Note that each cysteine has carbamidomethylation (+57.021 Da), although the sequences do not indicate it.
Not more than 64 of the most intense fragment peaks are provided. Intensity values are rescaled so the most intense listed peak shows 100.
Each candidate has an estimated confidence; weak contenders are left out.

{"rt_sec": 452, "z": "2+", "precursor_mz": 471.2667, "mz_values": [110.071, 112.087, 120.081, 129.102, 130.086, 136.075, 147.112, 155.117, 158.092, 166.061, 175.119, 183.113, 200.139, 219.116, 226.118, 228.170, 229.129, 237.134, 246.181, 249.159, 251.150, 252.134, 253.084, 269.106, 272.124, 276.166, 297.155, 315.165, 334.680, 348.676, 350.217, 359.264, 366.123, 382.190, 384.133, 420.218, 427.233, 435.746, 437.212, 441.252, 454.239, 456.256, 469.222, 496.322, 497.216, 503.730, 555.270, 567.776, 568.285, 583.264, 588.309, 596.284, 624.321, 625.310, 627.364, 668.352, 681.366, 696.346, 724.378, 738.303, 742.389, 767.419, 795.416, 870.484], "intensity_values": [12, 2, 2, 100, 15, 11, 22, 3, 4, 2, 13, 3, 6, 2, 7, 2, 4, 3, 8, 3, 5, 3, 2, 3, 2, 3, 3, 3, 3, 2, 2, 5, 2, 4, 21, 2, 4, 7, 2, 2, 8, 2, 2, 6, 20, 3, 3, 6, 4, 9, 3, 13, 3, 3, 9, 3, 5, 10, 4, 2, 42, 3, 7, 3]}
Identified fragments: y1 147.11, y2 246.18, y3 359.26, y4 496.32, y5 627.36, y6 742.39, y7 870.48, y7++ 435.75, b2 200.14, b3 315.17, b5 583.26, b6 696.35, b6++ 348.68, b7 795.42, y1-H2O 129.10, y1-NH3 130.09, y2-H2O 228.17, y6-H2O 724.38, y7-NH3++ 427.23, b2-NH3 183.11, b3-H2O 297.16, a5 555.27, a6 668.35, a7 767.42, internal-HLV 350.22, internal-MHL 382.19, internal-DMH 384.13, internal-DMHL 497.22, immonium H 110.07
Rank 1: AKDMHLVK, probability 99%
Monoisotopic mass: 940.5164 Da
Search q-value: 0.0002
Protein: Rab3 GTPase-activating protein non-catalytic subunit (RAB3GAP2, Q9H2M9)
Organism: Homo sapiens
Observed mass: 940.519 Da
Order not shown by the fragments: none

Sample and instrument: The sample originates from Homo sapiens. Sample conditions: material: right atrium biopsy; clinical group: mitral valve regurgitation; fraction: 11. Digestion enzyme: trypsin. The mass spectrometer used was Q Exactive, with HCD as the fragmentation method.